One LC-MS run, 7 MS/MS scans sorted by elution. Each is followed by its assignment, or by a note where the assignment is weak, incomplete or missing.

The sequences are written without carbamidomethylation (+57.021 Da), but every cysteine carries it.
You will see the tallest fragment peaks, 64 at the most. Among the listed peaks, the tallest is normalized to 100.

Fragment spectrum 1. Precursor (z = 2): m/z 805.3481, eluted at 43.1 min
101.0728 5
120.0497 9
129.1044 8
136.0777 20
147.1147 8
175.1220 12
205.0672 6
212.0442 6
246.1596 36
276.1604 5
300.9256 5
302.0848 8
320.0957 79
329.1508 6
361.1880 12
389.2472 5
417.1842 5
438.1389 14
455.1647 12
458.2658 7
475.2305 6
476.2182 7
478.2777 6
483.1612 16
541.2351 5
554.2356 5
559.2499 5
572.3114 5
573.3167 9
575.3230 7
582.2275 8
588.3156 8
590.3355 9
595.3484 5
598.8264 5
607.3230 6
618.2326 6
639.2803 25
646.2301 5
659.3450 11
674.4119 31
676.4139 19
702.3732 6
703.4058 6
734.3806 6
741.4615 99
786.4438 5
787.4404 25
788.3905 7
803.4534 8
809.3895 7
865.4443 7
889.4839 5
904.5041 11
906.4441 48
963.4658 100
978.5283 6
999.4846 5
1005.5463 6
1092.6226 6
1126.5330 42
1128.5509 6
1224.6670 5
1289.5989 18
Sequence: DGM(+15.99)YYGPGIYDDAR isolated at M+1 (0.99)
Chemical formula: C70H97N17O25S | Theoretical neutral mass: 1607.6562 Da
Peaks accounted for: 963.4658 (y9); 320.0957 (b3); 906.4441 (y8); 1126.5330 (y10); 246.1596 (y2); 639.2803 (y5); 136.0777 (imm Y); 1289.5989 (y11); 483.1612 (b4); 361.1880 (y3); 455.1647 (a4); 175.1220 (y1); 302.0848 (b3-H2O); 582.2275 (b5-CH4SO); 809.3895 (y7); 476.2182 (y4); 205.0672 (internal GM(+15.99)); 618.2326 (a5); 646.2301 (b5)

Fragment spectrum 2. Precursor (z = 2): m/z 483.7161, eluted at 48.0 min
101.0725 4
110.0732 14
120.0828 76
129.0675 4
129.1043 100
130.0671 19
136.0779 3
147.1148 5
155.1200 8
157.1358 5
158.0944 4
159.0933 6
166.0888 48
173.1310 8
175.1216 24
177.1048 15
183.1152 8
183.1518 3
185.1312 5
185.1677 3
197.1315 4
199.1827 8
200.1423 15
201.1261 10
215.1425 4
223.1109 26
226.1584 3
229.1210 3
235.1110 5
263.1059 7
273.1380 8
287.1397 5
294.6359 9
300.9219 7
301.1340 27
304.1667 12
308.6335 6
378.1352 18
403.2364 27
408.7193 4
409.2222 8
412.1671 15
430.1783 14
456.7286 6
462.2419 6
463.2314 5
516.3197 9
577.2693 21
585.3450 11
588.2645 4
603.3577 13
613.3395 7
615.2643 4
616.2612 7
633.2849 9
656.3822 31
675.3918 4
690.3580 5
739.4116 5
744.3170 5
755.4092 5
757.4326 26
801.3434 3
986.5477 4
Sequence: HYEWQGF (0.95)
Chemical formula: C47H55N11O12 | Theoretical neutral mass: 965.4032 Da
Peaks accounted for: 120.0828 (imm F); 166.0888 (y1); 301.1340 (b2); 223.1109 (y2); 412.1671 (b3-H2O); 430.1783 (b3); 110.0732 (imm H); 273.1380 (a2); 616.2612 (b4); 159.0933 (imm W); 308.6335 (b4++); 744.3170 (b5); 588.2645 (a4); 101.0725 (imm Q); 136.0779 (imm Y); 801.3434 (b6)

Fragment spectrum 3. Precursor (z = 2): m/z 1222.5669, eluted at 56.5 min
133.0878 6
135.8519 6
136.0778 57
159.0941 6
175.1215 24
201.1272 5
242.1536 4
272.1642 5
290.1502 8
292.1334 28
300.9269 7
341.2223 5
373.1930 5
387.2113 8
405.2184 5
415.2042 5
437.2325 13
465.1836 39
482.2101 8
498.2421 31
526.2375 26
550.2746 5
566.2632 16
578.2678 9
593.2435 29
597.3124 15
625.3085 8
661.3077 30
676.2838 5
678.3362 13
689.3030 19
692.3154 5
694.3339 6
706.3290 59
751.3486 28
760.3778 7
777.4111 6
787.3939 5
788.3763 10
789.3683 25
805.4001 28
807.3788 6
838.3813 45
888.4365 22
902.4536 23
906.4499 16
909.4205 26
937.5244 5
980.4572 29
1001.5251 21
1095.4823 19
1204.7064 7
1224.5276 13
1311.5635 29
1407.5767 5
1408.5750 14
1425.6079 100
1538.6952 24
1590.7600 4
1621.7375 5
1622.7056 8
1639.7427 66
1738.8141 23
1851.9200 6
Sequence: D(-18.01)GFYQLVTINSEDAASGQEFDR (0.85)
Chemical formula: C106H154N28O39 | Theoretical neutral mass: 2443.0928 Da | From protein: Small ribosomal subunit protein bS6 (rpsF, A0A1D2L7S2) | Organism: Brochothrix thermosphacta
Peaks accounted for: 1425.6079 (y13); 1639.7427 (y15); 706.3290 (b6); 136.0778 (imm Y); 838.3813 (y7); 465.1836 (b4); 593.2435 (b5); 1311.5635 (y12); 980.4572 (y9); 292.1334 (internal YQ); 751.3486 (y6); 805.4001 (b7); 909.4205 (y8); 175.1215 (y1); 1538.6952 (y14); 1738.8141 (y16); 888.4365 (b8-H2O); 1001.5251 (b9-H2O); 689.3030 (b6-NH3); 1095.4823 (y10); 566.2632 (y4); 906.4499 (b8); 1408.5750 (y13-NH3); 1224.5276 (y11); 678.3362 (a6); 788.3763 (b7-NH3); 290.1502 (y2); 1622.7056 (y15-NH3); 201.1272 (internal VT); 787.3939 (b7-H2O); 405.2184 (internal YQL); 1621.7375 (y15-H2O); 341.2223 (internal QLV); 242.1536 (internal QL)

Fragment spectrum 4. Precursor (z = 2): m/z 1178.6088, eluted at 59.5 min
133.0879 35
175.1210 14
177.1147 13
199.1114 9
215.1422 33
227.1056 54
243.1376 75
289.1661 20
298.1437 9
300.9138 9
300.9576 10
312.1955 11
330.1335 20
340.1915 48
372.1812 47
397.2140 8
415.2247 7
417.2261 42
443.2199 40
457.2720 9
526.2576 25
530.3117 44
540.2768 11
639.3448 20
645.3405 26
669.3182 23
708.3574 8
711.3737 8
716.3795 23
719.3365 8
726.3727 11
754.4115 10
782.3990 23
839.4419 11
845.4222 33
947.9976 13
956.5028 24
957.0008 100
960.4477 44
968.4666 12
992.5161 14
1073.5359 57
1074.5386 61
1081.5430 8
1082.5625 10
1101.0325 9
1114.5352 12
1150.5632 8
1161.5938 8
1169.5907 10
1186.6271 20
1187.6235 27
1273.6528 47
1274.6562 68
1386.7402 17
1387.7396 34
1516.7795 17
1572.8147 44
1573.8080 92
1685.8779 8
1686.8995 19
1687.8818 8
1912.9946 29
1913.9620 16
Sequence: LEEAPEIGELSILDEADIQNR isolated at M+2 (0.99)
Chemical formula: C100H164N26O39 | Theoretical neutral mass: 2353.1649 Da
Peaks accounted for: 957.0008 (y17++ isotope); 1573.8080 (y14 isotope); 243.1376 (b2); 1274.6562 (y11 isotope); 1074.5386 (y9 isotope); 1073.5359 (y9); 227.1056 (internal PE); 340.1915 (internal PEI); 372.1812 (b3); 1273.6528 (y11); 530.3117 (y4); 960.4477 (y8); 1572.8147 (y14); 417.2261 (y3); 443.2199 (b4); 1387.7396 (y12 isotope); 215.1422 (a2); 845.4222 (y7); 1187.6235 (y10 isotope); 645.3405 (y5); 526.2576 (internal PEIGE); 956.5028 (y17++); 782.3990 (b7); 716.3795 (y6); 669.3182 (b6); 330.1335 (internal EEA); 289.1661 (y2); 639.3448 (internal PEIGEL); 1186.6271 (y10); 1386.7402 (y12); 175.1210 (y1); 968.4666 (b9); 540.2768 (b5); 754.4115 (a7); 1169.5907 (y10-NH3); 199.1114 (internal PE-CO); 298.1437 (internal EAP); 397.2140 (internal PEIG); 1685.8779 (y15); 415.2247 (a4)

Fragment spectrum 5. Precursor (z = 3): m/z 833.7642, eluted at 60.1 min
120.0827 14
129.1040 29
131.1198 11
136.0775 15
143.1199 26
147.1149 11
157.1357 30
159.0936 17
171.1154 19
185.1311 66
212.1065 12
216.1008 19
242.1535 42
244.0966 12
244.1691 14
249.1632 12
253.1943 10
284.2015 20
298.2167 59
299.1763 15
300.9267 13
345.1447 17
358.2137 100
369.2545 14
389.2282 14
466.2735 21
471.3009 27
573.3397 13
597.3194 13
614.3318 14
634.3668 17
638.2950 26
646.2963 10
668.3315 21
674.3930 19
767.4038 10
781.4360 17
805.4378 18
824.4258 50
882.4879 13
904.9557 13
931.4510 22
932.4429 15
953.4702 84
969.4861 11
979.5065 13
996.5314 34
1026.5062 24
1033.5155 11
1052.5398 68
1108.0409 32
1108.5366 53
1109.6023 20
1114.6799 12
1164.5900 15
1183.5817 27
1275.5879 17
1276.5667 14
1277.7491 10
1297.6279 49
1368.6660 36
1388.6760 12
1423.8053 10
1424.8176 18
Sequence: KMEQEWVTNELINTFYLPNK isolated at M+2 (0.99)
Chemical formula: C114H173N27O34S | Theoretical neutral mass: 2496.2359 Da | From protein: ABC transporter permease (BTBSAS_50134, A0A1D2LMK8) | Organism: Brochothrix thermosphacta
Peaks accounted for: 358.2137 (y3); 996.5314 (y8); 129.1040 (y1-H2O); 471.3009 (y4); 638.2950 (b10++); 931.4510 (b7); 634.3668 (y5); 159.0936 (imm W); 1275.5879 (b10); 345.1447 (internal TNE); 781.4360 (y6); 136.0775 (imm Y); 120.0827 (imm F); 979.5065 (y8-NH3); 882.4879 (y7); 1388.6760 (b11); 147.1149 (y1); 646.2963 (b5)

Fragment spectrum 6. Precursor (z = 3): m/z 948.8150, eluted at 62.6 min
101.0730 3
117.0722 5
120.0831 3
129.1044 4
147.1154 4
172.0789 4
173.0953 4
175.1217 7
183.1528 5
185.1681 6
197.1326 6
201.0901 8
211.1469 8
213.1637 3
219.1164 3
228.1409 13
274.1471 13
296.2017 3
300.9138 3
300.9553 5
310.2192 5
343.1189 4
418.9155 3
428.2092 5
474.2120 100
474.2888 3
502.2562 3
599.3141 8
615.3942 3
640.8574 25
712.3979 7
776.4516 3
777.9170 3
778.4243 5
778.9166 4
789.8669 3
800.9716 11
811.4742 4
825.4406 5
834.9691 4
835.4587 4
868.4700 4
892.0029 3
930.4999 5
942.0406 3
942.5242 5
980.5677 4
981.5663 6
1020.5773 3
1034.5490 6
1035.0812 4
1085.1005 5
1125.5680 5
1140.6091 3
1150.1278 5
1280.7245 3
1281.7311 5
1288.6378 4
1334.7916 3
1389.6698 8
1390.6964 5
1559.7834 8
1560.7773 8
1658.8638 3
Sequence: AETDQETGETIIAGM(+15.99)GELHLDIIVDR isolated at M+2 (0.60)
Peaks accounted for: 274.1471 (a3); 201.0901 (b2); 175.1217 (y1); 1034.5490 (y19++); 981.5663 (y8 isotope); 778.4243 (y14++ isotope); 173.0953 (a2); 980.5677 (y8); 777.9170 (y14++); 101.0730 (imm Q); 615.3942 (y5); 1140.6091 (y21-H2O++)

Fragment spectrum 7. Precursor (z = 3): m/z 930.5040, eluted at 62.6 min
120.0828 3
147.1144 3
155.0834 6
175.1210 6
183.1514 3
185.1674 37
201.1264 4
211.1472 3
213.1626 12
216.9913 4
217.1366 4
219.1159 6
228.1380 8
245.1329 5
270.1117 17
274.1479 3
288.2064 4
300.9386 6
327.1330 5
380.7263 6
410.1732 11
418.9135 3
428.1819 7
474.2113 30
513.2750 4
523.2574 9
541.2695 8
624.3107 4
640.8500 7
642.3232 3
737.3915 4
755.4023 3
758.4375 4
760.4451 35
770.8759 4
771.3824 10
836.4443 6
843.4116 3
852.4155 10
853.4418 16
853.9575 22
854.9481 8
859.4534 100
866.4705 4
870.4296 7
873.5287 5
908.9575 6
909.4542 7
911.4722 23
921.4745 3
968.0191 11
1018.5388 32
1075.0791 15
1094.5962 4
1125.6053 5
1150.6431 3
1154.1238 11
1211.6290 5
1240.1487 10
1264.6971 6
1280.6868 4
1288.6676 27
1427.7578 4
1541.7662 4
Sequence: LVPGDGTITIN(+0.98)GRDVENYIPFEVLR isolated at M+1 (0.90)
Chemical formula: C125H198N32O40 | Theoretical neutral mass: 2787.4443 Da | From protein: Small ribosomal subunit protein uS9 (rpsI, A0A1D2KUU8) | Organism: Brochothrix thermosphacta
Peaks accounted for: 859.4534 (y23+++); 185.1674 (a2); 760.4451 (y6); 1018.5388 (y17++); 1288.6676 (y23++); 911.4722 (y15++); 853.9575 (y14++); 270.1117 (internal PGD); 1075.0791 (y18++); 213.1626 (b2); 1154.1238 (y20++); 968.0191 (y16++); 1240.1487 (y22++); 541.2695 (internal PGDGTI); 428.1819 (internal PGDGT); 175.1210 (y1); 380.7263 (y6++); 155.0834 (internal PG); 245.1329 (internal PF); 327.1330 (internal PGDG); 1211.6290 (y21++); 873.5287 (y7); 1125.6053 (y19++); 288.2064 (y2); 217.1366 (internal PF-CO); 755.4023 (b15++); 183.1514 (internal IP-CO); 120.0828 (imm F); 211.1472 (internal IP); 1150.6431 (y9)

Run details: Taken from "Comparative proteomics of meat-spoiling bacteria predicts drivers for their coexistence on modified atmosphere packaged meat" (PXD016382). Experimental condition: material: bacterial cells; medium: meat simulation medium; time: exponential growth phase. Enzymatic digestion was performed using trypsin. Instrument and fragmentation method: Q Exactive HF-X, HCD.